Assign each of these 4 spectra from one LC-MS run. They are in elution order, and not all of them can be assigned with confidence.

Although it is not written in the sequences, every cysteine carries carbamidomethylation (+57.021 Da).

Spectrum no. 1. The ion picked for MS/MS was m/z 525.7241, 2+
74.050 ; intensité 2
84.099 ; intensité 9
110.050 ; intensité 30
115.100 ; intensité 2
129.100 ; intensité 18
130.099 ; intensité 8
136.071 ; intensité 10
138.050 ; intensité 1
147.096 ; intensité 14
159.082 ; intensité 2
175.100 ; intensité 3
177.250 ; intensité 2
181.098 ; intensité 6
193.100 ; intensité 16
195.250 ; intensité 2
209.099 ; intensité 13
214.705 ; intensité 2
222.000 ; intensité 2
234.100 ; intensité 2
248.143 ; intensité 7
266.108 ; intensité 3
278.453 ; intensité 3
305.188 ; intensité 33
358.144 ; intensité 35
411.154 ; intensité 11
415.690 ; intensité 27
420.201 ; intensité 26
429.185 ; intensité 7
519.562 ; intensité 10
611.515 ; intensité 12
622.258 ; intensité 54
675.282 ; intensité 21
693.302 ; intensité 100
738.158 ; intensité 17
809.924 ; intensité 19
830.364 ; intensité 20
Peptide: GYHASDDGTK, fairly high, 90%
Intensity explained: 59%
Ion assignments:
m/z 129.100: y(1)-H2O+
m/z 193.100: a(2)+
m/z 358.144: b(3)+
m/z 415.690: y(8)++
m/z 420.201: y(4)+
m/z 429.185: b(4)+
m/z 622.258: y(6)+
m/z 675.282: y(7)-H2O+
m/z 693.302: y(7)+
m/z 830.364: y(8)+

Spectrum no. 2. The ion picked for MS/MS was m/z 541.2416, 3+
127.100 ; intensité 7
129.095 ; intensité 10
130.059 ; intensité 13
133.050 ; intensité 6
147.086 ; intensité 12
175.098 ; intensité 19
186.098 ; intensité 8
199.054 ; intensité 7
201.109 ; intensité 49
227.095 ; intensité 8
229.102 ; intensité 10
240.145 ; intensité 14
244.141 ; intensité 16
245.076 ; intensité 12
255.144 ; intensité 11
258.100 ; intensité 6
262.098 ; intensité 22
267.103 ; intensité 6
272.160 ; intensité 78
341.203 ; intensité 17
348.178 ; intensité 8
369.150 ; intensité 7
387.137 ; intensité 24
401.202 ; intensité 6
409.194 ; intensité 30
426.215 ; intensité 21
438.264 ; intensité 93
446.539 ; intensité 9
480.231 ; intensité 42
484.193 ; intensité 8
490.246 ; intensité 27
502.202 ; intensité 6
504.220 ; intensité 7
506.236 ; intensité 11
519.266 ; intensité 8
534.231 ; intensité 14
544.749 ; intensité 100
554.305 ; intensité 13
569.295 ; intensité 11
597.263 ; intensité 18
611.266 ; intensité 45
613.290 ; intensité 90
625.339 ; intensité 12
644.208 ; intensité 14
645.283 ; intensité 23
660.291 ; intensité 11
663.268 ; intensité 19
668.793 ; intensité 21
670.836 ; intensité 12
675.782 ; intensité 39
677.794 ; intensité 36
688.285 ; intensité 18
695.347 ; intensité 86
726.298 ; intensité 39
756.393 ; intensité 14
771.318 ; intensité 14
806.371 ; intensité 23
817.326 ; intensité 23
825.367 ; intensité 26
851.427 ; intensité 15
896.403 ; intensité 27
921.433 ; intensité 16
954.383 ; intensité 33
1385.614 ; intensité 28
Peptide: [-17.0265]-QGVEHEASRDEEPR, high, 99%
Intensity explained: 34%
Ion assignments:
m/z 201.109: y(3)++
m/z 255.144: y(2)-NH3+
m/z 401.202: y(6)++
m/z 480.231: y(8)++
m/z 506.236: a(5)+
m/z 534.231: b(5)+
m/z 544.749: y(9)++
m/z 611.266: b(11)++
m/z 613.290: y(10)++
m/z 645.283: y(5)+
m/z 663.268: b(6)+
m/z 668.793: y(11)-H2O++
m/z 675.782: b(12)++
m/z 677.794: y(11)++

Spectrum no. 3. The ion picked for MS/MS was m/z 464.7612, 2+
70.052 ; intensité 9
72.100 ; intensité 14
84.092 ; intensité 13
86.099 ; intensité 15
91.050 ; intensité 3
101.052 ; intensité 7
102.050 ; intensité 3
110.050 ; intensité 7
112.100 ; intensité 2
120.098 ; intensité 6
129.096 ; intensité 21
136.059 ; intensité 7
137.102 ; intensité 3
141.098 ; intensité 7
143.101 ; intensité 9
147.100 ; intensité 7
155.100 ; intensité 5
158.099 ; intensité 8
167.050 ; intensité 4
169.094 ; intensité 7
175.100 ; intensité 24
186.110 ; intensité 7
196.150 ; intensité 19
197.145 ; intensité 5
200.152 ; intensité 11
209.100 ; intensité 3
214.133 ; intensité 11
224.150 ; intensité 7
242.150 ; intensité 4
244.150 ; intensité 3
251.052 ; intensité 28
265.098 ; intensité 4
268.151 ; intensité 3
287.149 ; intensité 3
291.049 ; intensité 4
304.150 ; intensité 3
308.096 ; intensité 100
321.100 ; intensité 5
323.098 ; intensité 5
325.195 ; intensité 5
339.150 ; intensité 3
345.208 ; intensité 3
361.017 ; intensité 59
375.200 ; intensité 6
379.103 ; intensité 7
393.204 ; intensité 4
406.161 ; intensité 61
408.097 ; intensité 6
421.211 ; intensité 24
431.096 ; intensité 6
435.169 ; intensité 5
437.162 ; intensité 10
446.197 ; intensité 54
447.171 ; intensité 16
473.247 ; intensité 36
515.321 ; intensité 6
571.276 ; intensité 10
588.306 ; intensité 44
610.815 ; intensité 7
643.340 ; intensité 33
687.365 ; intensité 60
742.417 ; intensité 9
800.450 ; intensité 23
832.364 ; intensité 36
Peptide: QLVNVAER, low, 40%
Ion assignments:
m/z 86.099: imm(L/I)
m/z 242.150: b(2)+
m/z 375.200: y(3)+
m/z 571.276: y(5)-NH3+
m/z 588.306: y(5)+
m/z 687.365: y(6)+
m/z 800.450: y(7)+

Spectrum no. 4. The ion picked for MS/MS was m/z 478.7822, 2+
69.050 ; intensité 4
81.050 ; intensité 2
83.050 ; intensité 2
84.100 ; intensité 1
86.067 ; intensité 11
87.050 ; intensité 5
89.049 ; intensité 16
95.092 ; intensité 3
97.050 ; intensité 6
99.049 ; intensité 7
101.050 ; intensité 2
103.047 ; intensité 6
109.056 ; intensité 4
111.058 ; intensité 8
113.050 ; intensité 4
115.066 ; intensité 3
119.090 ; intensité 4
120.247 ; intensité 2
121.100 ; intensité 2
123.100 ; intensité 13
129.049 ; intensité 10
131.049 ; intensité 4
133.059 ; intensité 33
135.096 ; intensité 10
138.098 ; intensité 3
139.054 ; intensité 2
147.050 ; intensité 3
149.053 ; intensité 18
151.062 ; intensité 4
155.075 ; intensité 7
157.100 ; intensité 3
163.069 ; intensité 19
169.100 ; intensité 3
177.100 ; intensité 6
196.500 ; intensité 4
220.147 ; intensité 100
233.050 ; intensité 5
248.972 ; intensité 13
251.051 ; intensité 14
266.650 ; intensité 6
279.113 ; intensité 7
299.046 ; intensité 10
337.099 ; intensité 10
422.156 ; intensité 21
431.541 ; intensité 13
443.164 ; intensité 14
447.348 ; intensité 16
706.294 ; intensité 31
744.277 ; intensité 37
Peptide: unknown

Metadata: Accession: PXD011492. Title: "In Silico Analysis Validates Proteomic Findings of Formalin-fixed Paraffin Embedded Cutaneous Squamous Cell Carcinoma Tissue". The sample derives from Homo sapiens. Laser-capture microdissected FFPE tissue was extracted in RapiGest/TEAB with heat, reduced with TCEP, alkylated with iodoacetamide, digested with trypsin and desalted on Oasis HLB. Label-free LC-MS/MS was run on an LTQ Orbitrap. Recorded for this sample: material: skin tissue, formalin-fixed paraffin-embedded, laser-capture microdissected; clinical group: cutaneous squamous cell carcinoma tumor. Peptides were generated by digestion with trypsin. MS used: LTQ Orbitrap.